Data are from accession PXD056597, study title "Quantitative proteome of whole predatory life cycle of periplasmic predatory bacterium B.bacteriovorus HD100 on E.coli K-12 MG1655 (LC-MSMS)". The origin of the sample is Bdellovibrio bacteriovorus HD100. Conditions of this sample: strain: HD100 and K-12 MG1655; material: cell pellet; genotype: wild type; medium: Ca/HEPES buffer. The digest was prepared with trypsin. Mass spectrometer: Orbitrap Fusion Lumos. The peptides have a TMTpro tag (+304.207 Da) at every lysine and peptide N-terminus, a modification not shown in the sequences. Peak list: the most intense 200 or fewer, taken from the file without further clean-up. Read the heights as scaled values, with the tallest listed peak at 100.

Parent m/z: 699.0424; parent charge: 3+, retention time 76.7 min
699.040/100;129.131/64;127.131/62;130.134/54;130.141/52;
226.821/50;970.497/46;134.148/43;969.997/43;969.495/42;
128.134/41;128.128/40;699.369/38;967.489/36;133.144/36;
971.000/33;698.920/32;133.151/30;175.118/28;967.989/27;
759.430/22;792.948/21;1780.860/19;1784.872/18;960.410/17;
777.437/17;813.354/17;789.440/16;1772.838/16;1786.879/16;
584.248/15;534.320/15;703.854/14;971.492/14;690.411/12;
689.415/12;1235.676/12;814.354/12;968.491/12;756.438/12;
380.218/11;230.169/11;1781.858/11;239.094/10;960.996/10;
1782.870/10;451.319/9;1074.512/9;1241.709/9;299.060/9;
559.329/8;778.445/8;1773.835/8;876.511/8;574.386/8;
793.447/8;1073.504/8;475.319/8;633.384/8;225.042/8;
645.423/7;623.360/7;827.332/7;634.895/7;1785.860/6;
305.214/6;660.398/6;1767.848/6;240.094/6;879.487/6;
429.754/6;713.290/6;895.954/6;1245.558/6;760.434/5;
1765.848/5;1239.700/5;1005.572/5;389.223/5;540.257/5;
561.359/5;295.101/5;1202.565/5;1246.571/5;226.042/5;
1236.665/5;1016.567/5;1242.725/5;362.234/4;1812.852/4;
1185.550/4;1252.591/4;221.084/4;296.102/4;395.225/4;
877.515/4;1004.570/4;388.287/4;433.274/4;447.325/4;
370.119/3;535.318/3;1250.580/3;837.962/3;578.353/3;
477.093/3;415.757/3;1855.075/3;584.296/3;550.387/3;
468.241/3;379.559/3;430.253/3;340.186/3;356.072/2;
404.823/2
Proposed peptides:
1. GLVDKFNEYMDR | confident, 99%
Calculated mass: 2094.1065 Da
Error: -0.5 ppm
Explained intensity: 43%
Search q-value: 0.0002
Species: Bdellovibrio bacteriovorus
Precursor neutral mass: 2094.105 Da
Order not fixed by the main ion series: M10-D11
Explained peaks:
127.131: reporter
128.128: reporter
128.134: reporter
129.131: reporter
130.134: reporter
130.141: reporter
133.144: reporter
133.151: reporter
134.148: reporter
175.118: y(1)+
305.214: cleaved tag
362.234: b(1)+
447.325: a(2)+
475.319: b(2)+
561.359: b(5)++
574.386: b(3)+
584.248: y(4)+
634.895: b(6)++
689.415: b(4)+
699.040: precursor+++
699.369: precursor+++ isotope
703.854: y(8)++
713.290: y(5)+
756.438: b(8)++
827.332: y(6)+
837.962: b(9)++
960.996: b(11)++